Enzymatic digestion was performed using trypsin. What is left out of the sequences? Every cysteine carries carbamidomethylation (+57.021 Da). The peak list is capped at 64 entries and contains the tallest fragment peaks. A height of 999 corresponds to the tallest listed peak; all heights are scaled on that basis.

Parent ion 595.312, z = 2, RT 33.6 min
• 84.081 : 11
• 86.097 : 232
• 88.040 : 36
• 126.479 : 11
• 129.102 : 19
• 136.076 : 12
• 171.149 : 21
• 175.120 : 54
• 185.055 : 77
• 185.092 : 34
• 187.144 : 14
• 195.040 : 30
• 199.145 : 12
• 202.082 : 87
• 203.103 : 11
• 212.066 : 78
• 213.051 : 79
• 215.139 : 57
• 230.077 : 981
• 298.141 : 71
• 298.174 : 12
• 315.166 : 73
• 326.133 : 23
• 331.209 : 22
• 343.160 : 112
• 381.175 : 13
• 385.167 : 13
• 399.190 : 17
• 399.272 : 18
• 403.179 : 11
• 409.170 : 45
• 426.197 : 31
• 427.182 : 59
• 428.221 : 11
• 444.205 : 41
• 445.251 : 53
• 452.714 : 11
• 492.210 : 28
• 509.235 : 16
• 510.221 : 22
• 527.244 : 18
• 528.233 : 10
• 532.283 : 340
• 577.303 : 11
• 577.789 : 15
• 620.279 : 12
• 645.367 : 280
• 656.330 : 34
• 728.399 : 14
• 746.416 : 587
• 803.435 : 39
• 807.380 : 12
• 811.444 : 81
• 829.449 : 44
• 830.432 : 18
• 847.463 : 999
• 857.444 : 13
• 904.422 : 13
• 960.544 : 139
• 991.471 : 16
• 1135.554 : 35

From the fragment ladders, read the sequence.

The precursor sits at m/z 595.312 with charge 2+, so the neutral mass is 1188.609 Da.

y-ion ladder, read starting at the C-terminus, from H2O plus a proton (19.018):
y1 175.120: +156.102 = R
y(n) 331.209: +156.089 = a gap that could be R, or G + V
y(n) 445.251: +114.042 = N
y(n) 532.283: +87.032 = S
y(n) 645.367: +113.084 = L/I
y(n) 746.416: +101.049 = T
y(n) 847.463: +101.047 = T
y(n) 960.544: +113.081 = L/I
From: last y ion; to: whole peptide (MH+); difference: 229.07 = a gap that could be D + N

From the N-terminus, the b series, with one proton (1.007) as its origin:
b2 230.077: +229.070 = a gap that could be D + N
b3 343.160: +113.083 = L/I
b4 444.205: +101.045 = T

These singly charged ions give only part of the sequence: [229.070 Da]LTTLSN[156.089 Da]R. L is written for L/I.

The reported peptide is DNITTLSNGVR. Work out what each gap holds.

DN accounts for the 229.070 gap (calc. 229.070).
GV accounts for the 156.089 gap (calc. 156.090).
The peptide's calculated mass is 1188.610 Da.

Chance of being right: 99%
Fragment matches: 86.097 (Imm-L/I), 88.040 (a1+), 175.120 (y1+), 185.092 (int TT-H2O), 187.144 (int IT-CO), 202.082 (a2+), 203.103 (int TT), 212.066 (b2-H2O+), 213.051 (b2-NH3+), 215.139 (int IT), 230.077 (b2+), 315.166 (a3+), 326.133 (b3-NH3+), 331.209 (y3+), 343.160 (b3+), 426.197 (b4-H2O+), 427.182 (b4-NH3+), 428.221 (y4-NH3+), 444.205 (b4+), 445.251 (y4+), 527.244 (b5-H2O+), 528.233 (b5-NH3+), 532.283 (y5+), 645.367 (y6+), 728.399 (y7-H2O+), 746.416 (y7+), 829.449 (y8-H2O+), 830.432 (y8-NH3+), 847.463 (y8+), 960.544 (y9+)